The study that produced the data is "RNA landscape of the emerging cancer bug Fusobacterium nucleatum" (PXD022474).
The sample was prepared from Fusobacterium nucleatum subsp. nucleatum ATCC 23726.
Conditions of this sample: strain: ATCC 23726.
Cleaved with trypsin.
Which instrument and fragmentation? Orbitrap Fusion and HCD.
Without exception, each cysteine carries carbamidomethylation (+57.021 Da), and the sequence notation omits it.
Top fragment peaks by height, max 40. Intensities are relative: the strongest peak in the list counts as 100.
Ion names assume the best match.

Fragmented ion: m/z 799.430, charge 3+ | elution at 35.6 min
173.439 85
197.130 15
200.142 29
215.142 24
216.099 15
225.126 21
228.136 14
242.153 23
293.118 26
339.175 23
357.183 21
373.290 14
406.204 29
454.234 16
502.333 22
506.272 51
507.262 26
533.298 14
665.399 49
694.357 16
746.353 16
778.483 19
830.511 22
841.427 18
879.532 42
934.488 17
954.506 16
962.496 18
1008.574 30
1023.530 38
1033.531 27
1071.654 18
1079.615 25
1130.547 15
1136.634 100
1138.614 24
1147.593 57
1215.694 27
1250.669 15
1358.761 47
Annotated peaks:
- y3, 373.290
- y4, 502.333
- y5, 665.399
- y6, 778.483
- y7, 879.532
- y8, 1008.574
- y9, 1079.615
- y10, 1136.634
- b9, 962.496
- b10, 1033.531
- b11, 1147.593
- b11-NH3, 1130.547
- internal GGL, 228.136
- internal IGA, 242.153
- internal IYE, 406.204
Best match: VKGGLTNEYANIGAETIYEIIK - good, 90%
Modifications: none | Chemical formula: C108H174N26O35 | Theoretical neutral mass: 2395.2635 Da | Share of listed intensity explained: 43% | Protein: Serine/threonine protein kinase (HMPREF0397_2114, D5RFX9) | Neutral mass: 2395.268 Da